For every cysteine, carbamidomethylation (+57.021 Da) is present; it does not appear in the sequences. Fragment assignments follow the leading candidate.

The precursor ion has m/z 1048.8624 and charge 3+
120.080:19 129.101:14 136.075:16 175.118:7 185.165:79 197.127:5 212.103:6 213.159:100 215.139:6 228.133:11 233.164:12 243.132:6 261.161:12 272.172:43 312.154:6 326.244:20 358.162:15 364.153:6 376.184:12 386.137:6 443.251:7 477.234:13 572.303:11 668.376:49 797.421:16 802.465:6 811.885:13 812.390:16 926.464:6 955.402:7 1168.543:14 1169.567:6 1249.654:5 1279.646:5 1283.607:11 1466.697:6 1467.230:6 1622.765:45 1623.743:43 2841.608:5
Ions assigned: 120.08 (Imm-F); 136.08 (Imm-Y); 175.12 (y_1); 185.17 (a_2); 197.13 (int(VP)); 212.10 (int(PN)); 213.16 (b_2); 215.14 (int(TL)); 233.16 (int(LF-CO)); 243.13 (int(LE)); 261.16 (int(LF)); 272.17 (y_2); 326.24 (b_3); 364.15 (int(FDT)); 376.18 (int(LFD)); 443.25 (int(DTLL)); 477.23 (int(LFDT)); 668.38 (y_6); 797.42 (y_7); 802.47 (b_7); 811.89 (y_14^2); 812.39 (y_14^2+i); 926.46 (y_8); 1168.54 (y_10); 1283.61 (y_11); 1466.70 (y_25^2); 1622.77 (y_14)
Ranked matches:
#1 IVLFDTLLEEYSVPNKDNQEEPGLEPR (0.90)
PTMs: none
Chemical formula: C140H218N34O48
Theoretical neutral mass: 3143.5663 Da
Backbone bonds with an ion: 11 of 26
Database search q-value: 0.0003
Source protein: CAAX prenyl protease (Zmpste24, A6IS04)
Position in protein: 277-303
Taxon: Rattus norvegicus
Measured neutral mass: 3143.565 Da
Residues whose order the peaks leave open: I1-V2, F4-L7, L8-V13, P14-K16, N18-Q19, P22-E25

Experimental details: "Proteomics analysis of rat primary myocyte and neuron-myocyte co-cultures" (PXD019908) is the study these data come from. In terms of species, the sample is from Rattus norvegicus. Conditions of this sample: material: neonatal cardiomyocyte and sympathetic neuron co-culture cells; treatment: co-culture with sympathetic stellate neurons. Digestion was done with trypsin. The experiment used Q Exactive as its mass spectrometer.